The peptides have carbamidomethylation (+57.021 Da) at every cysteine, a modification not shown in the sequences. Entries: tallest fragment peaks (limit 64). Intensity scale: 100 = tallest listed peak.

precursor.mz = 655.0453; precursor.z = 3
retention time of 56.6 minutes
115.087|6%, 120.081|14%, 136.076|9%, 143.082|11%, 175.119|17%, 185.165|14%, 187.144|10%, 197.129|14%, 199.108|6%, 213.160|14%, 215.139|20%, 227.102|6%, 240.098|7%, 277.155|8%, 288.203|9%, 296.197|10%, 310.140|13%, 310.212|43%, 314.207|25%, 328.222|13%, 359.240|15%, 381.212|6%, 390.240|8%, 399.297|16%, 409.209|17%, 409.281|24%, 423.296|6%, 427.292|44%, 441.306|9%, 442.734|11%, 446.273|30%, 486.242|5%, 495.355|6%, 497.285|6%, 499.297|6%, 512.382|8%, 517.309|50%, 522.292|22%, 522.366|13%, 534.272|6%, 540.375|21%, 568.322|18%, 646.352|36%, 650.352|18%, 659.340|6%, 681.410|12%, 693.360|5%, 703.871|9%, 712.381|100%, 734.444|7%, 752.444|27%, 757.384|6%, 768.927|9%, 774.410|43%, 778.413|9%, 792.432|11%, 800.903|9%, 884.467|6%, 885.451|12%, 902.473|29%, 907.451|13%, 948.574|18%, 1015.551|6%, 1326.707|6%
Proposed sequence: ITLVLPPDVIQQEASALR
Reliability: 99%
PTMs: none
Elemental formula: C88H151N23O27
Precursor mass error: -0.5 ppm
Explained intensity: 77%
Bonds covered: 14 of 17
Protein's organism: Homo sapiens
Measured neutral mass: 1962.114 Da
Order not shown by the fragments: I1-T2, P7-V9
Annotated peaks: 175.12 (y1), 185.17 (internal LV-CO), 187.14 (a2), 197.13 (b2-H2O), 213.16 (internal LV), 215.14 (b2), 288.20 (y2), 296.20 (internal TLV-H2O), 310.14 (internal PPD), 310.21 (b3-H2O), 314.21 (internal TLV), 328.22 (b3), 359.24 (y3), 399.30 (a4), 409.21 (internal PPDV), 409.28 (b4-H2O), 423.30 (internal LVLP), 427.29 (b4), 442.73 (y8-H2O²⁺), 446.27 (y4), 499.30 (y5-H2O), 512.38 (a5), 517.31 (y5), 522.29 (internal PPDVI), 522.37 (b5-H2O), 540.38 (b5), 646.35 (y6), 650.35 (internal PPDVIQ), 703.87 (y13-NH3²⁺), 712.38 (y13²⁺), 757.38 (y7-NH3), 768.93 (y14²⁺), 774.41 (y7), 884.47 (y8-H2O), 885.45 (y8-NH3), 902.47 (y8), 948.57 (b9), 1015.55 (y9), 1326.71 (y12)

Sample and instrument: The sample under study is from Homo sapiens. The fragmentation method was HCD.